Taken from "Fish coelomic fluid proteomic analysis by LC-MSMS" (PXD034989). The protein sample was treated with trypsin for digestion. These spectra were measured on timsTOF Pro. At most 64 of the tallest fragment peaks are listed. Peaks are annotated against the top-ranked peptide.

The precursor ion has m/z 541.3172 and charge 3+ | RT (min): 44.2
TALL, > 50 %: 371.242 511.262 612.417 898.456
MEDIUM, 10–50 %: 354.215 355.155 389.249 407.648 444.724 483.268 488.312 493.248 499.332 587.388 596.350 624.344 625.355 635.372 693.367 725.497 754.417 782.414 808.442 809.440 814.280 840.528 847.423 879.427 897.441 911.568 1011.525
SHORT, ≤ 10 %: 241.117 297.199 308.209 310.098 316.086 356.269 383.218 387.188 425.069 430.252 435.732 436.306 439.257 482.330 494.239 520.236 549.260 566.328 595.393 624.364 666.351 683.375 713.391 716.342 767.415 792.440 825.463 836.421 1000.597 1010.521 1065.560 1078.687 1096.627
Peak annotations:
371.242 → y3
499.332 → y4
612.417 → y5
725.497 → y6
840.528 → y7
911.568 → y8
511.262 → b5
624.344 → b6
782.414 → b8
897.441 → b9
1010.521 → b10
354.215 → y3-NH3
595.393 → y5-NH3
493.248 → b5-H2O
494.239 → b5-NH3
693.367 → b7-H2O
879.427 → b9-H2O
483.268 → a5
596.350 → a6
754.417 → a8
387.188 → ISAD internal
Peptide matches:
* RPGAEISADLLKPVR (99%)
PTMs: none | Explained intensity: 57% | Neutral mass: 1620.930 Da